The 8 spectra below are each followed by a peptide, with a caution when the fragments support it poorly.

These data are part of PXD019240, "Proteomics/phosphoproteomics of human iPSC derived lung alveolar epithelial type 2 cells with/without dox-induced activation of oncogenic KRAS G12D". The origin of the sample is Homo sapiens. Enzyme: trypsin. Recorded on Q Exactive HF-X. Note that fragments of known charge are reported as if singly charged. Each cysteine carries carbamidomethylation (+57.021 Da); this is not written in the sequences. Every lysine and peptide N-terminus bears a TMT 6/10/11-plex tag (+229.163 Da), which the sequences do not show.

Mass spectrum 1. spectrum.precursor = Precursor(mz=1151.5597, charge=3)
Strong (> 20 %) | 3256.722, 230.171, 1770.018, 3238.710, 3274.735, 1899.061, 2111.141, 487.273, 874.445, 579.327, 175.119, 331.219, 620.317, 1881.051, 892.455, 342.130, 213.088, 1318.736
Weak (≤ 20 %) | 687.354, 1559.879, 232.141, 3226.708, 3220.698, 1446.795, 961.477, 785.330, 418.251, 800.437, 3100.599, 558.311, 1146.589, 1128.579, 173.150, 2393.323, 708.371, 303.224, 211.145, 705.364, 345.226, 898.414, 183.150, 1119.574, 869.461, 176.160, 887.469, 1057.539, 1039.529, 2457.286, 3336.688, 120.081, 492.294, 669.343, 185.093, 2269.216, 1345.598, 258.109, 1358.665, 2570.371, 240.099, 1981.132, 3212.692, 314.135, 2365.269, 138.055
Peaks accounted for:
  120.081 F immonium
  175.119 y1
  183.150 internal-PL-28
  185.093 internal-PS
  211.145 internal-PL
  213.088 internal-PD
  230.171 cleaved tag
  232.141 y2
  303.224 a1
  314.135 internal-PSE
  331.219 b1
  342.130 internal-PDE
  345.226 y3
  418.251 b2
  487.273 b3-98
  492.294 y4
  558.311 b4-98
  579.327 y5
  687.354 b5-98
  708.371 y6
  785.330 b5
  800.437 b6-98
  874.445 y8-18
  887.469 b7-98
  892.455 y8
  898.414 b6
  961.477 y9-98
  1146.589 b10-98
  1318.736 y10-98
  1358.665 b12-98
  1446.795 y11-98
  1559.879 y12-98
  1770.018 y14-98
  1899.061 y15-98
  2111.141 y17-98
  2269.216 y19-98
  2457.286 y21-98
  2570.371 y22-98
Proposed peptides:
- TSS[Phospho]AELSTSAPDEPLLQKS[Phospho]PSESFIGR, good, 95%
Explained intensity: 62% | Backbone bonds with an ion: 11 of 26 | Protein match: Serine/threonine-protein kinase D1 (PRKD1, Q15139)

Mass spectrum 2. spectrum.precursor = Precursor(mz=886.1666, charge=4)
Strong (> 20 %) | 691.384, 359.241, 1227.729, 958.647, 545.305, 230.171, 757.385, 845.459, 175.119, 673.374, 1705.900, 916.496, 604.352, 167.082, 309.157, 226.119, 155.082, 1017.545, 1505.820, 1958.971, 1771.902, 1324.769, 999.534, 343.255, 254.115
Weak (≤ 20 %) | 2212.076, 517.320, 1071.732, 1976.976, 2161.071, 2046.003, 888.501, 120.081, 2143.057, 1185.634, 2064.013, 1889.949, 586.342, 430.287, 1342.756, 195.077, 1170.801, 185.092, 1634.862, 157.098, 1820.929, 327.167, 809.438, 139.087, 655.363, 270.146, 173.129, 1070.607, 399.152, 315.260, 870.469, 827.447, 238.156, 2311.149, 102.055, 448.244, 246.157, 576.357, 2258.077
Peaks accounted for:
  102.055 E immonium
  155.082 internal-PG
  157.098 internal-SP-28
  167.082 internal-SP-18
  175.119 y1
  185.092 internal-SP
  226.119 internal-PGA
  230.171 cleaved tag
  246.157 y2
  315.260 a1
  327.167 internal-PGAT
  343.255 b1
  359.241 y3
  399.152 internal-PDAD
  430.287 b2
  517.320 b3
  545.305 y5
  576.357 a4
  586.342 b4-18
  604.352 b4
  673.374 b5-18
  691.384 b5
  757.385 y7
  827.447 b7-18
  845.459 b7
  870.469 y8
  888.501 a8
  916.496 b8
  999.534 b9-18
  1017.545 b9
  1185.634 b11-98
  1227.729 y9
  1342.756 y10
  1505.820 y11
  1634.862 y12
  1705.900 y13
  1820.929 y14
  1889.949 y15-98
  1976.976 y16-98
  2064.013 y17-98
  2161.071 y18-98
Proposed peptides:
- LSSSSPGATVS[Phospho]PSSS[Phospho]DAEYDKLPDADLAR, fair, 70%
- LSSSSPGATVS[Phospho]PSS[Phospho]SDAEYDKLPDADLAR, speculative, 20%
- LSSSSPGATVS[Phospho]PS[Phospho]SSDAEYDKLPDADLAR, speculative, 5%
Localization is not certain.
Protein match: Nuclear receptor coactivator 7 (NCOA7, Q8NI08)

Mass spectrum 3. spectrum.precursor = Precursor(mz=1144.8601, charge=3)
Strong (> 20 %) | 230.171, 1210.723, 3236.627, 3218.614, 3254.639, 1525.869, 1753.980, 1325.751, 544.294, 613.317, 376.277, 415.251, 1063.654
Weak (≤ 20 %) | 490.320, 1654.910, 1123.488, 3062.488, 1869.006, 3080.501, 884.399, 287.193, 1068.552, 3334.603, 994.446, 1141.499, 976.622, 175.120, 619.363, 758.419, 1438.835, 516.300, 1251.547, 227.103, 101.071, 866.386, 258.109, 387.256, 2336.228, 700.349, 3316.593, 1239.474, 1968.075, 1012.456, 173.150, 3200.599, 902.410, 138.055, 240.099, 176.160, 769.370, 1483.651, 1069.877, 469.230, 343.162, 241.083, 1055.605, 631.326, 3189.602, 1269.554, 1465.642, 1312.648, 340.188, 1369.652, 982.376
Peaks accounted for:
  101.071 Q immonium
  230.171 cleaved tag
  240.099 internal-QE-18
  258.109 internal-QE
  287.193 b1
  343.162 internal-QVD
  376.277 y1
  387.256 a2
  415.251 b2
  490.320 y2
  516.300 a3
  544.294 b3
  613.317 b4-18
  619.363 y3
  631.326 b4
  700.349 b5-98
  976.622 y4
  982.376 b7-98
  1063.654 y5
  1210.723 y6
  1239.474 b9-98
  1325.751 y7
  1438.835 y8
  1525.869 y9
  1654.910 y10
  1753.980 y11
  1869.006 y12
  1968.075 y13
  2336.228 y16-17
Proposed peptides:
- GQESS[Phospho]S[Phospho]DQEQVDVESIDFSKENK, good, 90%
- GQES[Phospho]SS[Phospho]DQEQVDVESIDFSKENK, speculative, 5%
Localization is not certain.
Explained intensity: 57% | Backbone bonds with an ion: 17 of 22 | Protein match: Chromosome alignment-maintaining phosphoprotein 1 (CHAMP1, Q96JM3)

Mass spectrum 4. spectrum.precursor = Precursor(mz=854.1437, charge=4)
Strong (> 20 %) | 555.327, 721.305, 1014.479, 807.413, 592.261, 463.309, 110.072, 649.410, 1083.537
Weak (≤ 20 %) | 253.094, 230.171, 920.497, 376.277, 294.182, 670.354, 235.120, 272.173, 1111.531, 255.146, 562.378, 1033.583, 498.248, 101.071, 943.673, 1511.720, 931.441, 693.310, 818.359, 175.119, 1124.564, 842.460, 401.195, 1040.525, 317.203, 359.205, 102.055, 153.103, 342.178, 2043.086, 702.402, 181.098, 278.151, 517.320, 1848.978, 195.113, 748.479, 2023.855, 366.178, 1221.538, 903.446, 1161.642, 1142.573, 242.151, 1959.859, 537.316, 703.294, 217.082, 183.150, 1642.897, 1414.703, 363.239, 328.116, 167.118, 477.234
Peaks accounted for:
  101.071 Q immonium
  102.055 E immonium
  110.072 H immonium
  167.118 internal-PP-28
  175.119 y1
  195.113 internal-PP
  230.171 cleaved tag
  235.120 internal-PH
  242.151 internal-LQ
  253.094 internal-HD
  255.146 y2-17
  272.173 y2
  317.203 b1
  342.178 y3-17
  359.205 y3
  366.178 internal-IHD
  477.234 b2
  537.316 y5-18
  555.327 y5
  592.261 b3
  670.354 y6
  693.310 a4
  703.294 b4-18
  721.305 b4
  807.413 y7
  818.359 b5
  903.446 a6
  920.497 y8
  931.441 b6
  1014.479 b7-98
  1033.583 y9
  1111.531 b8-98
  1161.642 y10
  1642.897 y15-64
Proposed peptides:
- SCDEPLT[Phospho]PPPHS[Phospho]PTSM[Oxidation]LQLIHDPVSPR, fair, 65%
- SCDEPLT[Phospho]PPPHSPTS[Phospho]M[Oxidation]LQLIHDPVSPR, speculative, 15%
- SCDEPLTPPPHS[Phospho]PTS[Phospho]M[Oxidation]LQLIHDPVSPR, speculative, 10%
- SCDEPLT[Phospho]PPPHSPT[Phospho]SM[Oxidation]LQLIHDPVSPR, speculative, 5%
Localization is not certain.
Protein match: Lysine-specific demethylase 2A (KDM2A, Q9Y2K7)

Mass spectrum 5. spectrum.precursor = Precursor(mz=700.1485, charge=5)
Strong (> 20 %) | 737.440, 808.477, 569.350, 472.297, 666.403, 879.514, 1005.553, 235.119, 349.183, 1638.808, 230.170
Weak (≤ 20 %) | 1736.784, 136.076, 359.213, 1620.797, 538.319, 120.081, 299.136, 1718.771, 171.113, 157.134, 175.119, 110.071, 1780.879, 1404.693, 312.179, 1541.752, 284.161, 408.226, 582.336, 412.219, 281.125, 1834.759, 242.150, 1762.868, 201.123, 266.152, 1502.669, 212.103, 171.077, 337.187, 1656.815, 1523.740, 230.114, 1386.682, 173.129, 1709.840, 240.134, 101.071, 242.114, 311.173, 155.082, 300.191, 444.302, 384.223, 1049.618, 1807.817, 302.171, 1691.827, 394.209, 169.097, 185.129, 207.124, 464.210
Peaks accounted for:
  110.071 H immonium
  157.134 internal-AI-28
  169.097 internal-PA
  171.113 internal-IG
  173.129 internal-SL-28
  175.119 y1
  185.129 internal-AI
  201.123 internal-SL
  207.124 internal-PH-28
  212.103 internal-GAT-18
  230.114 internal-GAT
  230.170 cleaved tag
  235.119 internal-PH
  240.134 internal-PAA
  242.150 internal-AIG
  266.152 internal-PPA
  284.161 internal-TSL-18
  300.191 internal-SLV
  302.171 internal-TSL
  311.173 internal-PAAA
  337.187 internal-PPAA
  349.183 y3
  359.213 b1
  408.226 internal-PPAAA
  444.302 a2
  464.210 y4
  472.297 b2
  569.350 b3
  666.403 b4
  737.440 b5
  808.477 b6
  879.514 b7
  1005.553 y7
  1049.618 b9
  1502.669 y12-98
  1736.784 y14-98
  1807.817 y15-98
  1834.759 y14
Proposed peptides:
- ELPPAAAIGATSLVAAPHS[Phospho]SSSS[Phospho]PSKDSSR, speculative, 25%
- ELPPAAAIGATSLVAAPHSS[Phospho]SSS[Phospho]PSKDSSR, speculative, 15%
- ELPPAAAIGATSLVAAPHSSS[Phospho]SS[Phospho]PSKDSSR, speculative, 15%
- ELPPAAAIGATSLVAAPHSSSS[Phospho]S[Phospho]PSKDSSR, speculative, 15%
- another sequence or form, speculative, 30%
Localization is not certain.

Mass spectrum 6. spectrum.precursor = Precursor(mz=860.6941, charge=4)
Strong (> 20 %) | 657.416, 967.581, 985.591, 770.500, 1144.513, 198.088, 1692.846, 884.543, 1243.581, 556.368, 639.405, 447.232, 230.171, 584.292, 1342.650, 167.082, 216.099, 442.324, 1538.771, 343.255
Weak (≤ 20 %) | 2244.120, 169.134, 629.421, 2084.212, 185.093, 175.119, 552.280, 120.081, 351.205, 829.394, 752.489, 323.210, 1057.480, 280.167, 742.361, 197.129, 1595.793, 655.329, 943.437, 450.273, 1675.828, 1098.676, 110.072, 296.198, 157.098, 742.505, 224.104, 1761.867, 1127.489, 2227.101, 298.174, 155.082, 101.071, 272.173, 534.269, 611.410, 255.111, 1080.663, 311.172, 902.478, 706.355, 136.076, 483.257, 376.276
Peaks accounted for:
  101.071 Q immonium
  110.072 H immonium
  155.082 internal-PG
  157.098 internal-PS-28
  167.082 internal-PS-18
  169.134 internal-PV-28
  175.119 y1
  185.093 internal-PS
  197.129 internal-PV
  198.088 internal-NT-18
  216.099 internal-NT
  230.171 cleaved tag
  280.167 internal-IPS-18
  296.198 internal-PVV
  298.174 internal-IPS
  343.255 b1
  351.205 internal-PGPV
  442.324 b2
  447.232 y4
  450.273 internal-PGPVV
  483.257 internal-PSLGQ
  556.368 b3
  584.292 y5
  629.421 a4
  639.405 b4-18
  655.329 y6
  657.416 b4
  742.361 y7
  742.505 a5
  752.489 b5-18
  770.500 b5
  829.394 y8
  884.543 b6
  943.437 y9
  967.581 b7-18
  985.591 b7
  1057.480 y10
  1080.663 b8-18
  1098.676 b8
  1127.489 y11-17
  1144.513 y11
  1243.581 y12
  1342.650 y13
  1538.771 y15
  1595.793 y16
  1675.828 y17-17
  1692.846 y17
  1761.867 y18-98
  2244.120 y23-98
Proposed peptides:
- LVNTLNTIPSLGQS[Phospho]PGPVVVSNNSSAHGSQR, good, 85%
- LVNTLNTIPS[Phospho]LGQSPGPVVVSNNSSAHGSQR, speculative, 10%
Localization is not certain.
Explained intensity: 89% | Backbone bonds with an ion: 22 of 30 | Protein match: Pogo transposable element with ZNF domain (POGZ, Q7Z3K3)

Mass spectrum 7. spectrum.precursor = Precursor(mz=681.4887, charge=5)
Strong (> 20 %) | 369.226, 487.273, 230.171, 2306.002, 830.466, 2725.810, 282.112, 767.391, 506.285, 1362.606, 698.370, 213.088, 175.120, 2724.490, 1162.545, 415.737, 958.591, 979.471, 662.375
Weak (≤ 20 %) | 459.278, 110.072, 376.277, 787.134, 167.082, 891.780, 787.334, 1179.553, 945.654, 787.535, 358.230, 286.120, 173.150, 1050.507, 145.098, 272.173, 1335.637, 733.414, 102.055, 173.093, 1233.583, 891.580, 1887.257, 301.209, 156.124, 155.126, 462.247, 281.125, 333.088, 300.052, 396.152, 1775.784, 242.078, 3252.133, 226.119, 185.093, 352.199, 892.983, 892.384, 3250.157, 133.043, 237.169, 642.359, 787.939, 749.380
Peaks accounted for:
  102.055 E immonium
  110.072 H immonium
  133.043 C(cam) immonium
  145.098 internal-TA-28
  173.093 internal-TA
  175.120 y1
  185.093 internal-PD-28
  213.088 internal-PD
  226.119 internal-PAG
  230.171 cleaved tag
  272.173 y2
  301.209 b1
  333.088 internal-GCD
  352.199 y3-17
  358.230 b2
  369.226 y3
  415.737 y8(2+)
  459.278 a3
  462.247 internal-PAGVH
  487.273 b3
  506.285 y4
  662.375 y6
  698.370 b5
  733.414 y7
  767.391 b6-98
  830.466 y8
  979.471 b8-98
  1050.507 b9-98
  1162.545 y11
  1179.553 b10-98
  1233.583 y12
Proposed peptides:
- AGEPNS[Phospho]PDAEEANS[Phospho]PDVTAGCDPAGVHPPR, good, 85%
- AGEPNS[Phospho]PDAEEANSPDVT[Phospho]AGCDPAGVHPPR, speculative, 15%
Localization is not certain.
Explained intensity: 59% | Backbone bonds with an ion: 13 of 29 | Protein match: RNA cytosine C(5)-methyltransferase NSUN2 (NSUN2, Q08J23)

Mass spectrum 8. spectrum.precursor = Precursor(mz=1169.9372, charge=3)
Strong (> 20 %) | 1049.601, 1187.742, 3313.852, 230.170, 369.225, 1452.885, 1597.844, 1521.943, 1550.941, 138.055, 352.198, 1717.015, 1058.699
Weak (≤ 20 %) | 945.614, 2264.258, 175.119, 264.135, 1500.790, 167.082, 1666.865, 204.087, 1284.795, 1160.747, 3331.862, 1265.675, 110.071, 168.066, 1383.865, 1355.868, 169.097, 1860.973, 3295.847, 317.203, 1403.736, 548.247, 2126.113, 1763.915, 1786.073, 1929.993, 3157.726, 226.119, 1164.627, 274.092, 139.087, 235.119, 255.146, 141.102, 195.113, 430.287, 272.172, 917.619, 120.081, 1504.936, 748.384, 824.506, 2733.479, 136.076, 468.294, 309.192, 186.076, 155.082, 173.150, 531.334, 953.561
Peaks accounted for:
  110.071 H immonium
  175.119 y1
  195.113 internal-PP
  230.170 cleaved tag
  235.119 internal-PH
  255.146 y2-17
  272.172 y2
  317.203 b1
  352.198 y3-17
  369.225 y3
  430.287 b2
  468.294 y4
  531.334 b3
  548.247 internal-PPHTD
  917.619 a5
  945.614 b5
  1049.601 y9
  1058.699 b6
  1164.627 y10
  1187.742 b7
  1265.675 y11
  1284.795 b8
  1355.868 a9
  1383.865 b9
  1452.885 b10-98
Proposed peptides:
- SLTGKLEPVS[Phospho]PPS[Phospho]PPHTDPELELVPPR, good, 95%
Explained intensity: 51% | Backbone bonds with an ion: 15 of 26 | Protein match: Nuclear receptor corepressor 2 (NCOR2, Q9Y618)